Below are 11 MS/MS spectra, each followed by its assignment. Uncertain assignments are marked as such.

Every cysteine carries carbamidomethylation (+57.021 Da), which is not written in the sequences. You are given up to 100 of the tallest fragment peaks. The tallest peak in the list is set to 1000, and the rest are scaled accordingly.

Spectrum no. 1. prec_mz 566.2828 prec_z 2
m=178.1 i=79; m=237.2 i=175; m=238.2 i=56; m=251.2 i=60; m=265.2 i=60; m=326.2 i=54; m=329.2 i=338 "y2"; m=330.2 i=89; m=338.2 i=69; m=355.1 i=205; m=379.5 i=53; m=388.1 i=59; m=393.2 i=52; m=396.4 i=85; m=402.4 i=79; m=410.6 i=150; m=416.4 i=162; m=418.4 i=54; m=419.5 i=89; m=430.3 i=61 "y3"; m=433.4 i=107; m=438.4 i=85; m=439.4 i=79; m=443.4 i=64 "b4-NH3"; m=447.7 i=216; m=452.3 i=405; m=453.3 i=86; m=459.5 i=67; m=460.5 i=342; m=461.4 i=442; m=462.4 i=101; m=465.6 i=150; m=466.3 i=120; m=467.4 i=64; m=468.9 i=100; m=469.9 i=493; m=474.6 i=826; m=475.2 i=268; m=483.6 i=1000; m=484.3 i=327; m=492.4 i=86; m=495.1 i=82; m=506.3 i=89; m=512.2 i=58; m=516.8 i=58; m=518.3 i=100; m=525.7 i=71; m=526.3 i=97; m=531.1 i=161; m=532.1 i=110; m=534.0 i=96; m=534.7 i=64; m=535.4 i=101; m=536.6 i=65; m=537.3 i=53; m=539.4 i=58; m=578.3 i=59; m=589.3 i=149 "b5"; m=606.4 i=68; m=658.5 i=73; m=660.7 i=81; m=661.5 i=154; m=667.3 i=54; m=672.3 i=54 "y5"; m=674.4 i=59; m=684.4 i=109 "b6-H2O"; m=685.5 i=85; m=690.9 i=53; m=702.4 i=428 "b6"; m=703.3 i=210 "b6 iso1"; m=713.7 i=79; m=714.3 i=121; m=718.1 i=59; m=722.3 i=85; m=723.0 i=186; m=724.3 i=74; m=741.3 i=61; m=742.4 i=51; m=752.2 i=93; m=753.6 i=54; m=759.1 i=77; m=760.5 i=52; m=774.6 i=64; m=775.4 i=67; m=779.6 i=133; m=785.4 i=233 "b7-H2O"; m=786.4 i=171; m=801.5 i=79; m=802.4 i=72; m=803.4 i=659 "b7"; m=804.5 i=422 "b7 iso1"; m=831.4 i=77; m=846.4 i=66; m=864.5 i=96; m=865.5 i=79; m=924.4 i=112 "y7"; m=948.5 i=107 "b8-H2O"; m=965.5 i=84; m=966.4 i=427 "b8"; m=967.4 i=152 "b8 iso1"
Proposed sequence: AK[+8.0142]HDELTYF
Conf.: 99%

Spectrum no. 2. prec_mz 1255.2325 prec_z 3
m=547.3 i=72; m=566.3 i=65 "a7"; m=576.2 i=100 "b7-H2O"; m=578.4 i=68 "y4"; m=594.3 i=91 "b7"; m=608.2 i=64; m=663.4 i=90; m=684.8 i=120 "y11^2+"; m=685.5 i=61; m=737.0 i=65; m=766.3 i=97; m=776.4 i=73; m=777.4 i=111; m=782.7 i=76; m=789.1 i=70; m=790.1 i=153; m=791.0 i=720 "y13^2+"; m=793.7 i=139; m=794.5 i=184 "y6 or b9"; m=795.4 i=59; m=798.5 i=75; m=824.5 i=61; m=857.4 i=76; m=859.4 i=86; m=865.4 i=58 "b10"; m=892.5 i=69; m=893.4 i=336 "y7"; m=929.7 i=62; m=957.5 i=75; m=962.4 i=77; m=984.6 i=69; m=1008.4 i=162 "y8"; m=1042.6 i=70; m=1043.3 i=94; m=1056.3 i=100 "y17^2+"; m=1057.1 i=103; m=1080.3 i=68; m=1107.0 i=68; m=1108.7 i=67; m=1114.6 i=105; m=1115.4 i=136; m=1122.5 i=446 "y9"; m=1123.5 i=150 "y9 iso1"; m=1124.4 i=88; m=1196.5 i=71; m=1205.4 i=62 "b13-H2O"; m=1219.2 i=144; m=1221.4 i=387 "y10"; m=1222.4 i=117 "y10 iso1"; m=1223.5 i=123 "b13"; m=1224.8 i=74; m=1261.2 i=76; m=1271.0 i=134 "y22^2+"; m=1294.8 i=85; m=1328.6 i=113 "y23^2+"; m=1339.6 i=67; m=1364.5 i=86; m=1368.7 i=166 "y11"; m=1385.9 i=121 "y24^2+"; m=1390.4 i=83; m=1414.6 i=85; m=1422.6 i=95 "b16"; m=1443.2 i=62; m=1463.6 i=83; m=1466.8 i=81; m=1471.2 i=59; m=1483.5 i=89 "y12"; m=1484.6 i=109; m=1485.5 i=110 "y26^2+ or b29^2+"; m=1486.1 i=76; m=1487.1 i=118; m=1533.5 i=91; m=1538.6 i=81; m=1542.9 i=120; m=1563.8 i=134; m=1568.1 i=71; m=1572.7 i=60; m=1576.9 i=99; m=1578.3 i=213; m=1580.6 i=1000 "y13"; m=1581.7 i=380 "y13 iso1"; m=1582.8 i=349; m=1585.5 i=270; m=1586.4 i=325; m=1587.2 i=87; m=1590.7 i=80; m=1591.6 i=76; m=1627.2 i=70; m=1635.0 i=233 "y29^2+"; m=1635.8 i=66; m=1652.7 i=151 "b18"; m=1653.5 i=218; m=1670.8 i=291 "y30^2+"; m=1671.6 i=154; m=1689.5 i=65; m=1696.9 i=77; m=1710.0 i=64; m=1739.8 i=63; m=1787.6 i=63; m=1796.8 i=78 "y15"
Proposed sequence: ASAGHAVSIAQDDAGADDWETDPDFVNDVSEK[+8.0142]EQR[+10.0083]
Conf.: 99%

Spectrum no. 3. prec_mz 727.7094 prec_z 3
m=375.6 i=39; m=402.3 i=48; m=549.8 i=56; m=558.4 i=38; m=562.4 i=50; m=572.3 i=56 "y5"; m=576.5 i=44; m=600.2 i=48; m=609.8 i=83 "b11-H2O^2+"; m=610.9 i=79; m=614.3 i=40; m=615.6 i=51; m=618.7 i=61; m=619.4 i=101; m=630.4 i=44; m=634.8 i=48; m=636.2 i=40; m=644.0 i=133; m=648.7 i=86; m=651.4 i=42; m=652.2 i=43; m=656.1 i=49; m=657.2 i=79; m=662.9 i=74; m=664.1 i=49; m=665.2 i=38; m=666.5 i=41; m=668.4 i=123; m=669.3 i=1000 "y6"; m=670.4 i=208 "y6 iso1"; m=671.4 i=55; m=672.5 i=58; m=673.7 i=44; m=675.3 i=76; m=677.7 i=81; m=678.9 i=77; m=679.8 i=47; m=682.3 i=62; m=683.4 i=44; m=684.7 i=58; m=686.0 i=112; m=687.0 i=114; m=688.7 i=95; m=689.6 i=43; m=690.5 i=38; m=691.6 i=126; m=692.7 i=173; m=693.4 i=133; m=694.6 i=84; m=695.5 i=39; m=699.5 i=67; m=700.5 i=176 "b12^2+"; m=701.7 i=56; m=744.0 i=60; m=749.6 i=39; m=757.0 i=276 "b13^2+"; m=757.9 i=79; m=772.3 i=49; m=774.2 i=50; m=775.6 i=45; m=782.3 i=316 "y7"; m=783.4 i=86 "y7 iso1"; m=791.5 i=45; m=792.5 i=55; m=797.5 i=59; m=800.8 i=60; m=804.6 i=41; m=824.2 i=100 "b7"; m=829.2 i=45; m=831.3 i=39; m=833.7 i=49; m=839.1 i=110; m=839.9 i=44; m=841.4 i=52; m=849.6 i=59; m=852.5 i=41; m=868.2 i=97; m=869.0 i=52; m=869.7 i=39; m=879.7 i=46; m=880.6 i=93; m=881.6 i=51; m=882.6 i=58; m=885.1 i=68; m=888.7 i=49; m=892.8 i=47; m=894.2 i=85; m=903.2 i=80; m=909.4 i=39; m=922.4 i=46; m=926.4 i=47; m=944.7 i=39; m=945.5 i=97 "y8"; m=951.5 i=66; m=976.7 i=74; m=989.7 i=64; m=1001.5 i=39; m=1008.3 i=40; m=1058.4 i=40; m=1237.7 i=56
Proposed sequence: SDLENVR[+10.0083]DLALYLPSQDGR[+10.0083]
Conf.: 75%

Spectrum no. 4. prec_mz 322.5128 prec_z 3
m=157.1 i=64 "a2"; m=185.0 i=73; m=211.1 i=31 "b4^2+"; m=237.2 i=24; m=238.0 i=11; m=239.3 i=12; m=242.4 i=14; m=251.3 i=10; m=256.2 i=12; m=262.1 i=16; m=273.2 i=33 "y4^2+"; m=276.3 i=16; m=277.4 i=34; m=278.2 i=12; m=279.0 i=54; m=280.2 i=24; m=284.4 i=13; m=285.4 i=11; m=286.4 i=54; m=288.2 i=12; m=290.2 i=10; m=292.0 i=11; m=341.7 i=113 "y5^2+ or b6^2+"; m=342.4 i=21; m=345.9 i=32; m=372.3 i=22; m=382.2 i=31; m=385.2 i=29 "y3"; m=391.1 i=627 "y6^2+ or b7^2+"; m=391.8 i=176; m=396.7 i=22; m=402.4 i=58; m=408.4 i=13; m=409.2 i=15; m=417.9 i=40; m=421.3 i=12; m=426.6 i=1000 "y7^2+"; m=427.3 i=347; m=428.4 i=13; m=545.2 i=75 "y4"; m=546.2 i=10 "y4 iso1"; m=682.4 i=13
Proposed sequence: IAVHCTVR[+10.0083]
Conf.: 99%

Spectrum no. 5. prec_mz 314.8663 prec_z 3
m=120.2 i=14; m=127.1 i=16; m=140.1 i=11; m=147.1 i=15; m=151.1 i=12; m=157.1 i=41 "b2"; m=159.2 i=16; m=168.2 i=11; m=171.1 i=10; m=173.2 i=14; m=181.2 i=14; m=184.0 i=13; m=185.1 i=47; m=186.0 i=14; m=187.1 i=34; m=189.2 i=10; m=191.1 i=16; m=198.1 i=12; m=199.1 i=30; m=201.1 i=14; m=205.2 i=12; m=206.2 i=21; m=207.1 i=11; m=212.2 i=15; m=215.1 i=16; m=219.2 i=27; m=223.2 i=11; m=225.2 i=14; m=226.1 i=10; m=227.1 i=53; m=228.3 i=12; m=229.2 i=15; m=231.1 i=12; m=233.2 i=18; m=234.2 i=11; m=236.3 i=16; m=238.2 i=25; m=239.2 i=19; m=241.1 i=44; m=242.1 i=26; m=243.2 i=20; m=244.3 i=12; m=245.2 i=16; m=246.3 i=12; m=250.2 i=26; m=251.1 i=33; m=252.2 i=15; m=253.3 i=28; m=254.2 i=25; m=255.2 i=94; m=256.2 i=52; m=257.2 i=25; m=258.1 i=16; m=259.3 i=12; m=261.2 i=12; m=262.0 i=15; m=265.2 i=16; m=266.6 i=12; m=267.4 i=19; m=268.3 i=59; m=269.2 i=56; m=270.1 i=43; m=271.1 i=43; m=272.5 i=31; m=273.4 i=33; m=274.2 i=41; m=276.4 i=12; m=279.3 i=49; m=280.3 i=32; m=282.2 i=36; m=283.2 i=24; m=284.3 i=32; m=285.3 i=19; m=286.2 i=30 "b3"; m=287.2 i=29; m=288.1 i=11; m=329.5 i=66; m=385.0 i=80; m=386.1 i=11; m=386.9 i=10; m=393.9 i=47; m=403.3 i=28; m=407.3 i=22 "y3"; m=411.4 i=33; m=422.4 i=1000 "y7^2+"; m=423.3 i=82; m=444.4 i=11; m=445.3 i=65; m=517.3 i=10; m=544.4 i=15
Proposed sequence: VGEIHLLR[+6.0201]
Conf.: 98%

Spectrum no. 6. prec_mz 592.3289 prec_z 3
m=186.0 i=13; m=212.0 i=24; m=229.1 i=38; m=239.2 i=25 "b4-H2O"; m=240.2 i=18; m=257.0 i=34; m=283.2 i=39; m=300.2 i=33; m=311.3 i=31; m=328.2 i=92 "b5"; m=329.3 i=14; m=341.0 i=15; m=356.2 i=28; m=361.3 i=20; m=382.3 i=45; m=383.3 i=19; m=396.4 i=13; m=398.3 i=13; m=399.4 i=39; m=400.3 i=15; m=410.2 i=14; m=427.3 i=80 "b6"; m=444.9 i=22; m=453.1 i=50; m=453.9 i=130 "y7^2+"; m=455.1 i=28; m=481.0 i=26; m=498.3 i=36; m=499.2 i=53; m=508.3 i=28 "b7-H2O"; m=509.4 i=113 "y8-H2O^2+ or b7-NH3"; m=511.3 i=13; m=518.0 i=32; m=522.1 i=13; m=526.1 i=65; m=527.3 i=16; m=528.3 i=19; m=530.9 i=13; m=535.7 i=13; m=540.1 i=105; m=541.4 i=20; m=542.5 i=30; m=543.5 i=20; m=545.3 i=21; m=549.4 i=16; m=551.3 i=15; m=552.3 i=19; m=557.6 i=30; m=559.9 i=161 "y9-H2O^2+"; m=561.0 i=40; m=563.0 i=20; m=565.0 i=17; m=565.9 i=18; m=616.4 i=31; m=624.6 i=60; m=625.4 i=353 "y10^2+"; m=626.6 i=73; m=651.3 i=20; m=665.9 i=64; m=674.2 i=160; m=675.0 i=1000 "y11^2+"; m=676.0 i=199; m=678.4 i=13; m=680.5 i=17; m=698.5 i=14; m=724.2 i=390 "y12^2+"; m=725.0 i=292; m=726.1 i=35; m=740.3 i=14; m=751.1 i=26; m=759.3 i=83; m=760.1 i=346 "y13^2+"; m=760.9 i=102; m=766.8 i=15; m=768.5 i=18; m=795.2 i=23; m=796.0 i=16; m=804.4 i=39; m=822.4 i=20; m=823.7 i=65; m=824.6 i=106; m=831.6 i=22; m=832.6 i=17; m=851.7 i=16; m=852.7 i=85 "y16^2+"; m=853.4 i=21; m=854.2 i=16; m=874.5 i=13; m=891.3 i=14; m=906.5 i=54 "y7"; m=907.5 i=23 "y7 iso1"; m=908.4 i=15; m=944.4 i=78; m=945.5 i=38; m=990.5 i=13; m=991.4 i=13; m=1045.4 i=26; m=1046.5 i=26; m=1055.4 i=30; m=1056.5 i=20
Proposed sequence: AGGAAVVITEPEHTK[+4.0251]ER[+6.0201]
Conf.: 99%

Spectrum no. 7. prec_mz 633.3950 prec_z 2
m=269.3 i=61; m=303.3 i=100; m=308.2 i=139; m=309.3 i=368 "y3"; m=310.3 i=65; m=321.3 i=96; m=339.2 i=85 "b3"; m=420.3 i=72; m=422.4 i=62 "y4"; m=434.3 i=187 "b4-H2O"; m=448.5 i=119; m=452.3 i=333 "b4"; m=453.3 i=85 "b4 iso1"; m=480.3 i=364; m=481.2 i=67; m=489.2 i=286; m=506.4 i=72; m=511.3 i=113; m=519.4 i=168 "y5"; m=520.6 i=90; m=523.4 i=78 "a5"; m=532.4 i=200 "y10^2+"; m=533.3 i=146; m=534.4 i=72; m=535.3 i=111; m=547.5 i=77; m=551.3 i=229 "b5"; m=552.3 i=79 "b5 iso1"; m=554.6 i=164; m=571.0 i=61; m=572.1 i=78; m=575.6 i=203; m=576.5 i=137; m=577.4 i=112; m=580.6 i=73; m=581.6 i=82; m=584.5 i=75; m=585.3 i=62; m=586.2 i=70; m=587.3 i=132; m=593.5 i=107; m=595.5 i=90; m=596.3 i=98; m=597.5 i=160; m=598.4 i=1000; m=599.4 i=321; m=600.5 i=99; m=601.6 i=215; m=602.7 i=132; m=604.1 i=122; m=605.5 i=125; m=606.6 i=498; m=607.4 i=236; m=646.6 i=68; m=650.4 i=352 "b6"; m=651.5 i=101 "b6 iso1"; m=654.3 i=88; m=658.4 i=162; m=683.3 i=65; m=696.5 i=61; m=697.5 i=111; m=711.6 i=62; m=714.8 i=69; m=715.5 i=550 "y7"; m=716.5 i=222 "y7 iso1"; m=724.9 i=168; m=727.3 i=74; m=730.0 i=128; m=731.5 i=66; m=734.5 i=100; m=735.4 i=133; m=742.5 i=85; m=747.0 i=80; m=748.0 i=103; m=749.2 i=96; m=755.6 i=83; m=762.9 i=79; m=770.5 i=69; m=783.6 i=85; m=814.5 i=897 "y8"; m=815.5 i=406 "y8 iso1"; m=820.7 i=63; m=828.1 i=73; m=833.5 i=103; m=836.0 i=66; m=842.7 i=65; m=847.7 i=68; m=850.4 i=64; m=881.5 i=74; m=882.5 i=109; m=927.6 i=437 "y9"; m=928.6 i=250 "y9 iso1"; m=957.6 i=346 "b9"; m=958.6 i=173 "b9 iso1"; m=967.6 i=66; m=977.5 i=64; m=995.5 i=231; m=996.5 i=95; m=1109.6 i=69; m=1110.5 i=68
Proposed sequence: DSK[+8.0142]IVVPPLPGK[+8.0142]
Conf.: 99%

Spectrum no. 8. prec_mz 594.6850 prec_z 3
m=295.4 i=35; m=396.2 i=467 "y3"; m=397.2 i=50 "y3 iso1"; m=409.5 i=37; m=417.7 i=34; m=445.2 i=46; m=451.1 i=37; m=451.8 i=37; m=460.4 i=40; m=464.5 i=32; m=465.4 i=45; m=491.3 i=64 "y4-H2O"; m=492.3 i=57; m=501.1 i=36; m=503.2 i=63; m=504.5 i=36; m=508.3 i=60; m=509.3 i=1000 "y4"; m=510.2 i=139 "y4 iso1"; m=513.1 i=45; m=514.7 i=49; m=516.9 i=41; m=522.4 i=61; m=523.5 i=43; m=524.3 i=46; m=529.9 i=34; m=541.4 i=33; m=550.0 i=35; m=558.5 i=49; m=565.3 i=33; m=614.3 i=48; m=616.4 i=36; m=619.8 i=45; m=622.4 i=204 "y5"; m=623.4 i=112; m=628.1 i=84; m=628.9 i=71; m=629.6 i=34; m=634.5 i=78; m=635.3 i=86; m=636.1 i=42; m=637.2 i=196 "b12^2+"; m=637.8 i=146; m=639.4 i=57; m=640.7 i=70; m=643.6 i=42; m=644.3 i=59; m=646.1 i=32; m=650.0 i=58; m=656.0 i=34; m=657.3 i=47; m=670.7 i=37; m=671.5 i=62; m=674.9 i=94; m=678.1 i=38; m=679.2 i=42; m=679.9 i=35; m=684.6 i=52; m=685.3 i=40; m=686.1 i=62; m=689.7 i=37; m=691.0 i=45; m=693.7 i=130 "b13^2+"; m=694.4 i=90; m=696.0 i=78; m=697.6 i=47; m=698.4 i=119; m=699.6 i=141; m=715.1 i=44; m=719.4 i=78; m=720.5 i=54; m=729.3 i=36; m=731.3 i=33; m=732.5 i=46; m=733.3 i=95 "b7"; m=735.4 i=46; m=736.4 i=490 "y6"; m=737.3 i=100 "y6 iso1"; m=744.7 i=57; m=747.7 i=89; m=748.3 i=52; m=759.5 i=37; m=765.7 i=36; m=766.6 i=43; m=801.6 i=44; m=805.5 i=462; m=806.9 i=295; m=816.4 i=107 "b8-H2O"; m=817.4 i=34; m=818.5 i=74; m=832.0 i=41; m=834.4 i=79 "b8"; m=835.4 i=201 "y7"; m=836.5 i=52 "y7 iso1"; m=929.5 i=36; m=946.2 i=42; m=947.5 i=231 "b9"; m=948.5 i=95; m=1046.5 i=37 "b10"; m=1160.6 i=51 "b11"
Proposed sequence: TK[+4.0251]GVDEVTIVNILTNR[+6.0201]
Conf.: 99%

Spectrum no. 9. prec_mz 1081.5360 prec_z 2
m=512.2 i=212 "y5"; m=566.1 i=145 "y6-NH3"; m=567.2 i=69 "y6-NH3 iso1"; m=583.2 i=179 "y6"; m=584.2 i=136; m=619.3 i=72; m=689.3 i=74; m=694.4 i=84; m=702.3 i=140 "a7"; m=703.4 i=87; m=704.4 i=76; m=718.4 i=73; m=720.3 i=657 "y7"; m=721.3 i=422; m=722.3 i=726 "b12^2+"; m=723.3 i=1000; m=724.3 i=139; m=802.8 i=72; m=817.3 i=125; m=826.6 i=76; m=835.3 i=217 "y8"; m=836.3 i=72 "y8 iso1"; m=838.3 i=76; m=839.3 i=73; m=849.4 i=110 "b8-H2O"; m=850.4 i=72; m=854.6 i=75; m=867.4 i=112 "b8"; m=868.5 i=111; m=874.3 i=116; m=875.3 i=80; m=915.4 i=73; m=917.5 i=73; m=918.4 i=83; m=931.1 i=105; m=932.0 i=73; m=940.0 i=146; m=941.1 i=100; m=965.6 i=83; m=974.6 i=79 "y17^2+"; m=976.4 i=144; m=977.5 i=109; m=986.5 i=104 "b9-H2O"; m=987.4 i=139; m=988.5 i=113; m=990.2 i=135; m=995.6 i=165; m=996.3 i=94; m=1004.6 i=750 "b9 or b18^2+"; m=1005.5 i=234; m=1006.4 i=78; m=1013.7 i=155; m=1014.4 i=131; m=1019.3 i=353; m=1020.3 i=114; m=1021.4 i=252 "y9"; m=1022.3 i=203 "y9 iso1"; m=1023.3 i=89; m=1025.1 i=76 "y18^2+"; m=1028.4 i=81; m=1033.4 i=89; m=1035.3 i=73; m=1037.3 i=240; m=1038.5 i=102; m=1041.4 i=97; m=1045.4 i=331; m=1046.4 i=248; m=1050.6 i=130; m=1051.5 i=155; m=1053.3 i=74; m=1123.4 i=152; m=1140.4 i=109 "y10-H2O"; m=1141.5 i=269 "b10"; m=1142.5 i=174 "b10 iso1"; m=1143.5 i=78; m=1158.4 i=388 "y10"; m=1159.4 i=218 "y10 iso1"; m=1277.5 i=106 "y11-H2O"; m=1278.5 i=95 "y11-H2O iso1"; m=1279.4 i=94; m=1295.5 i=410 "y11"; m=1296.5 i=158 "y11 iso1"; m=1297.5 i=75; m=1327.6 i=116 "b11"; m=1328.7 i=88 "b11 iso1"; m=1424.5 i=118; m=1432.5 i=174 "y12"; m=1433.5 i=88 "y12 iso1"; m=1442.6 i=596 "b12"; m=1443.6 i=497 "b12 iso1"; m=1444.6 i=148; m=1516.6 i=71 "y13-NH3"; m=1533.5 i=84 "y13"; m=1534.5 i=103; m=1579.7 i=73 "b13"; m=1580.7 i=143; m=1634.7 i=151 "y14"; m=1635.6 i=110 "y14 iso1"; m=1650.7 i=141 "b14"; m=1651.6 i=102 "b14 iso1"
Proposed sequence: LTTVLTTHHHWDHAGGNEK[+8.0142]
Conf.: 99%

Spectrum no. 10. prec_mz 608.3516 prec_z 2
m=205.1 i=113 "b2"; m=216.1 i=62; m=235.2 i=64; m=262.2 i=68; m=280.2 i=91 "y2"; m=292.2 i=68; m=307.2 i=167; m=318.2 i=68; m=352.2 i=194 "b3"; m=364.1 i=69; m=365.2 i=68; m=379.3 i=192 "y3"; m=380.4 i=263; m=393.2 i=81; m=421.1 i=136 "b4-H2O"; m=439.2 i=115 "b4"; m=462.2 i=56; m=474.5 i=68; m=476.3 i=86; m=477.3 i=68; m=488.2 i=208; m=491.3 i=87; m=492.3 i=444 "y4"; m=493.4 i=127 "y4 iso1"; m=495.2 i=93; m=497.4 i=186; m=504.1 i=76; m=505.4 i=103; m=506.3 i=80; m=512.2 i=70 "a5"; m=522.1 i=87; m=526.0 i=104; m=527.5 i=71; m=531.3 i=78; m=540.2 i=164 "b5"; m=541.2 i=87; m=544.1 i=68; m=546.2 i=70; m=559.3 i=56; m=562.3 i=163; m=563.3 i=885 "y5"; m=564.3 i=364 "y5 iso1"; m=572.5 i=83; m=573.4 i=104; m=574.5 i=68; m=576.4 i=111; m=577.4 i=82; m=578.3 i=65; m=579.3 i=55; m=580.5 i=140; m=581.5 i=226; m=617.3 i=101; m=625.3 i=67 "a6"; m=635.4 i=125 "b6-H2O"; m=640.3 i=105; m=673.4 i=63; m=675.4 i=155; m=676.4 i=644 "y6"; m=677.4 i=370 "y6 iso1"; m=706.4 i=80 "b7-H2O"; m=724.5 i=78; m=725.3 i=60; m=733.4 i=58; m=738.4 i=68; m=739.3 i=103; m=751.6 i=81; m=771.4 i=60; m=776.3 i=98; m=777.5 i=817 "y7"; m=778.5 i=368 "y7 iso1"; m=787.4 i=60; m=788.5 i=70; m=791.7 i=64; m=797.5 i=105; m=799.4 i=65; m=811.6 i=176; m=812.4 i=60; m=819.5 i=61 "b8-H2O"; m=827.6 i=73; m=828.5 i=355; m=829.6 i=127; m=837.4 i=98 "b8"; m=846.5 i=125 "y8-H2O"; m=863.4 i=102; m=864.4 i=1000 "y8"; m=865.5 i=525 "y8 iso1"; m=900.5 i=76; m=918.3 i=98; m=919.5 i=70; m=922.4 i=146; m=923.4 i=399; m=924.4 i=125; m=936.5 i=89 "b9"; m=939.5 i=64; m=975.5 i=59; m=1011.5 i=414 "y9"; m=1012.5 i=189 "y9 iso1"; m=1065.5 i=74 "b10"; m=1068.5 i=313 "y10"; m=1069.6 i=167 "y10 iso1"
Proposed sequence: FGFSTLALVEK[+4.0251]
Conf.: 99%

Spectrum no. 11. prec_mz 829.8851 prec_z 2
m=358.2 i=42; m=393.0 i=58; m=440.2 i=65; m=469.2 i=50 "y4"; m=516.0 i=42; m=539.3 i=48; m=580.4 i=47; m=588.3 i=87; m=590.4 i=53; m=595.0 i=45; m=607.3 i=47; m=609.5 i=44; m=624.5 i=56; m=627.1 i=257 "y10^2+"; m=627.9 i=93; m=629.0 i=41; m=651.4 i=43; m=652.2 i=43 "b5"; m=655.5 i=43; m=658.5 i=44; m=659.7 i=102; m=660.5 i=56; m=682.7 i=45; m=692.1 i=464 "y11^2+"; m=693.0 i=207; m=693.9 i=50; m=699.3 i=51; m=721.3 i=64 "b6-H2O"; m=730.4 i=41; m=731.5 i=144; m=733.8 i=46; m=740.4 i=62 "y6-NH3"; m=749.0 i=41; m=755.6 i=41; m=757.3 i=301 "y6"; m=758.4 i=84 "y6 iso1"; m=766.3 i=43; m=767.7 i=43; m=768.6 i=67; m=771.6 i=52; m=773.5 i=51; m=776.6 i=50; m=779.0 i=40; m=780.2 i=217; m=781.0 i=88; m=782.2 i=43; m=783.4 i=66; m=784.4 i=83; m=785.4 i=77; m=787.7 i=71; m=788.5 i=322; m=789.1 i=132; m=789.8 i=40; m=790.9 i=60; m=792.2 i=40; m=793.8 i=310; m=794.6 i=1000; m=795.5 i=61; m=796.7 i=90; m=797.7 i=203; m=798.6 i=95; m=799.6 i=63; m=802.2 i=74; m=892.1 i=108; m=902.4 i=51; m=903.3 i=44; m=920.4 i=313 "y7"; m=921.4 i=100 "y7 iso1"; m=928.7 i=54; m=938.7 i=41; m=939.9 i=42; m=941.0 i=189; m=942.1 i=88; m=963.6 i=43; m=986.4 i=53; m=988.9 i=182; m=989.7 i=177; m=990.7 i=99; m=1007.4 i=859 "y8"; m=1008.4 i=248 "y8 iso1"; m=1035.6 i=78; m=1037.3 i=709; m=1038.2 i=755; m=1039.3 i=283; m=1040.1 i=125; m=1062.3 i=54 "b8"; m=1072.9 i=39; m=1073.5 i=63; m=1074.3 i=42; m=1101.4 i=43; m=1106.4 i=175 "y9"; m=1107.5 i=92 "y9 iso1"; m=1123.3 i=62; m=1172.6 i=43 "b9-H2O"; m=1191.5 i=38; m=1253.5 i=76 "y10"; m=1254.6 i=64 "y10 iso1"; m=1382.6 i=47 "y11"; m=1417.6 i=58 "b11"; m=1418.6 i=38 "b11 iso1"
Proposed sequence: LYEM[+15.9949]VSYCQNISK[+8.0142]
Conf.: 99%

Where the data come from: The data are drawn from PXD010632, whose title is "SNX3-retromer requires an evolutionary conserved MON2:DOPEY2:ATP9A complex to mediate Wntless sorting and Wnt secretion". organism=Homo sapiens. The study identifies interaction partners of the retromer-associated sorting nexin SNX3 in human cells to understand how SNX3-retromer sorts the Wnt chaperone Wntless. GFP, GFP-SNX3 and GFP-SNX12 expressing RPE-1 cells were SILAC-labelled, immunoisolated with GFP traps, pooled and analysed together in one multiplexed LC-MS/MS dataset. The proteins underwent trypsin digestion. MS instrument: LTQ Orbitrap Velos | fragmentation: CID. The fragment scans are low resolution (about ±0.5 m/z).